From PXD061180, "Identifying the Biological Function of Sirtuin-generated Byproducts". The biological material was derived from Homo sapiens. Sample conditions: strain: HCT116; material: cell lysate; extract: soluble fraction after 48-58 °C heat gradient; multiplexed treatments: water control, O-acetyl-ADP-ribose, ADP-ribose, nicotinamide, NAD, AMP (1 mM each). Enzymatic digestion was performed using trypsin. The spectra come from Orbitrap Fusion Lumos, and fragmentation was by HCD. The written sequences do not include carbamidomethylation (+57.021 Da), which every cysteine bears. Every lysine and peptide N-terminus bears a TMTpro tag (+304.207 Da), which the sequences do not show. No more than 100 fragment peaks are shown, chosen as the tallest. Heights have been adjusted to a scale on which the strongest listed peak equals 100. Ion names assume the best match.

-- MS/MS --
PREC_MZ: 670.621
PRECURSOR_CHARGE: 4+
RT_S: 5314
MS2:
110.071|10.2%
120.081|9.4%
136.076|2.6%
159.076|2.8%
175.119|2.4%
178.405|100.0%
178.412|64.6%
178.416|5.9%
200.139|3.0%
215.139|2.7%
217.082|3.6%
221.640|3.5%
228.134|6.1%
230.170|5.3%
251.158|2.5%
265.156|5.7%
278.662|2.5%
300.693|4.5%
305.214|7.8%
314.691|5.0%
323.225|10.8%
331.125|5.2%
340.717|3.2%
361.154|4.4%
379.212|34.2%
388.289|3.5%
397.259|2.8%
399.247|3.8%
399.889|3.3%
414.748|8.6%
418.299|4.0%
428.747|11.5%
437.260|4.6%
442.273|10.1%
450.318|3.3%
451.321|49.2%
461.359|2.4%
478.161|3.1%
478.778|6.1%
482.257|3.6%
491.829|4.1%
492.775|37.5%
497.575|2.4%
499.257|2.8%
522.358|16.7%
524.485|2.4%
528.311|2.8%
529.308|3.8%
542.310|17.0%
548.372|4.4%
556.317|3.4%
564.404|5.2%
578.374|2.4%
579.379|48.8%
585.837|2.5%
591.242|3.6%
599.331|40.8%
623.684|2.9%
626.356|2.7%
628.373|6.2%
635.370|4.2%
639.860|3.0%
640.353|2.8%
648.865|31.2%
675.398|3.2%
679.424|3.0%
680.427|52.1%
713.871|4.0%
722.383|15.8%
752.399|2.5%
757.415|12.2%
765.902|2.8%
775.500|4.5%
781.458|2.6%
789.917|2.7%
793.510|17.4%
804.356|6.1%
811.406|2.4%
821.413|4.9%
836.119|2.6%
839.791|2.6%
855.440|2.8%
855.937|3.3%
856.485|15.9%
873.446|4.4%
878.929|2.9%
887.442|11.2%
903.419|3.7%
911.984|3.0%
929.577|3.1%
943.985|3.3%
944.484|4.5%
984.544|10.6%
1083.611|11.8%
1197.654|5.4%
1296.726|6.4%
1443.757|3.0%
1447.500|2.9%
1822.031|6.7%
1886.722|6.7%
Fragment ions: y1 = 451.32 | y2 = 522.36 | y3 = 579.38 | y4 = 680.43 | y4++ = 340.72 | y5 = 793.51 | y5++ = 397.26 | b1 = 442.27 | b1++ = 221.64 | b2 = 529.31 | b2++ = 265.16 | b3 = 628.37 | b3++ = 314.69 | b4 = 757.42 | b4++ = 379.21 | b5 = 856.49 | b5++ = 428.75 | b6 = 984.54 | b6++ = 492.78 | b7 = 1083.61 | b7++ = 542.31 | b8 = 1197.65 | b8++ = 599.33 | b9 = 1296.73 | b9++ = 648.87 | b10 = 1443.76 | b10++ = 722.38 | b11++ = 765.90 | b13++ = 887.44 | b14++ = 943.99 | y5-H2O = 775.50 | b9-H2O++ = 639.86 | b9-NH3++ = 640.35 | b10-NH3++ = 713.87 | b12-H2O++ = 821.41 | b13-NH3++ = 878.93 | int(TG) = 159.08 | int(VQ-CO) = 200.14 | int(LT) = 215.14 | int(SE) = 217.08 | int(VQ) = 228.13 | int(SEN) = 331.13 | int(NVM(ox)) = 361.15 | int(M(ox)SEN) = 478.16 | imm. H = 110.07 | tag ion = 305.21 | b14++ M+1 = 944.48
Matches:
#1 HSVEVQVNVM(ox)SENILTGAK - 0.99
Backbone bonds with an ion: 17 of 18
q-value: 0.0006
Species: Homo sapiens
Measured neutral mass: 2678.455 Da
Stretches of unproven order: E12-N13